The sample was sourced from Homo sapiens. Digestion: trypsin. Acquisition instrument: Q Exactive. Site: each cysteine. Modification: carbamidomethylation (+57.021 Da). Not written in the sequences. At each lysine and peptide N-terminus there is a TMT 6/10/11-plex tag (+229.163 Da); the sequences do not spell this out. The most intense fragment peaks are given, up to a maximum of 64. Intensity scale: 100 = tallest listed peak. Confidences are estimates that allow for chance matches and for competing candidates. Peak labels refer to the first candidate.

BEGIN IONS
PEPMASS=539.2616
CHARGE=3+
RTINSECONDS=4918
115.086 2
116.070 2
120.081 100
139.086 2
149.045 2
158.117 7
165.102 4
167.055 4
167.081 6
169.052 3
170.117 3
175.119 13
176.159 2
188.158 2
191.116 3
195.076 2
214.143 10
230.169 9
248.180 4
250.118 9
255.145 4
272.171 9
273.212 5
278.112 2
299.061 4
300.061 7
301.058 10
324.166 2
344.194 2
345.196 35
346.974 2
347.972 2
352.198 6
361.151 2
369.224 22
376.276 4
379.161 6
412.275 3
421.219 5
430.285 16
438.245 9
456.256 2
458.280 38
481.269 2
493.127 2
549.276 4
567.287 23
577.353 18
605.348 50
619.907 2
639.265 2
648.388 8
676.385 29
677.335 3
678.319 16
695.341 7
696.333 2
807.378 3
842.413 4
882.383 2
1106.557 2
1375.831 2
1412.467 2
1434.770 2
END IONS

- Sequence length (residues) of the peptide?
  Length: 11 residues.

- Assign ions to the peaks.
  m/z 175.119: y1 +R
m/z 272.171: y2 +P
m/z 369.224: y3 +P
m/z 345.196: b1 +D
m/z 458.280: b2 +L
m/z 605.348: b3 +F
m/z 676.385: b4 +A
m/z 255.145: y2-NH3
m/z 352.198: y3-NH3
m/z 438.245: y4-H3PO4
m/z 567.287: y5-H3PO4
m/z 695.341: y6-H3PO4
m/z 842.413: y7-H3PO4
m/z 430.285: a2
m/z 577.353: a3
m/z 648.388: a4
m/z 120.081: immonium F
m/z 230.169: tag ion

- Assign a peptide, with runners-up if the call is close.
  1. DLFAFQES(+79.97)PPR - 99%

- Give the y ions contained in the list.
  y1, y2 and y3.